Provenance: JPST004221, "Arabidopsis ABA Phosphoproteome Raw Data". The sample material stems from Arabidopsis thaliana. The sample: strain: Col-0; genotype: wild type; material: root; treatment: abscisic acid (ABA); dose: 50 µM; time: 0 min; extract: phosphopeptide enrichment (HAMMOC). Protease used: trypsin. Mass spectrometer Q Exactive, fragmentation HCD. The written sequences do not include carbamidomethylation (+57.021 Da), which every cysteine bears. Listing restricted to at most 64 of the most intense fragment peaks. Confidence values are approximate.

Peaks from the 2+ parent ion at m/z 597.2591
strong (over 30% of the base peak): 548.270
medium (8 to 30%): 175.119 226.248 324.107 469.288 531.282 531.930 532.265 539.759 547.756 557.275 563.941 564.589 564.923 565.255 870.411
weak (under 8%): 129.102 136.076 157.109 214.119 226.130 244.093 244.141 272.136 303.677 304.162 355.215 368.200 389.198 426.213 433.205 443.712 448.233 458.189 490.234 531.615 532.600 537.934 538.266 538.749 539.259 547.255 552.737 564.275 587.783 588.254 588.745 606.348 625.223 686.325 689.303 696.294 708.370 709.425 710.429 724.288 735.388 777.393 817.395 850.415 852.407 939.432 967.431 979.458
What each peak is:
mz,ion
136.076,Imm-Y
157.109,y1-H2O
175.119,y1
226.130,b2-H3PO4
272.136,y2-NH3
324.107,b2
539.259,y4
548.270,p-H3PO4++
588.254,p-H2O++
588.745,p-NH3++
686.325,y5
696.294,internal-PSFSYN
724.288,b6-H2O
852.407,y7-H2O
870.411,y7
939.432,y8-H3PO4
First choice: RS[Phospho]PSFSYNR [almost certain]
Modified residues: phosphorylation on S2
Calculated mass: 1192.5026 Da
Mass error: +0.8 ppm
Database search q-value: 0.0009
Measured neutral mass: 1192.504 Da
Order not shown by the fragments: R1-S2, P3-S4, S6-N8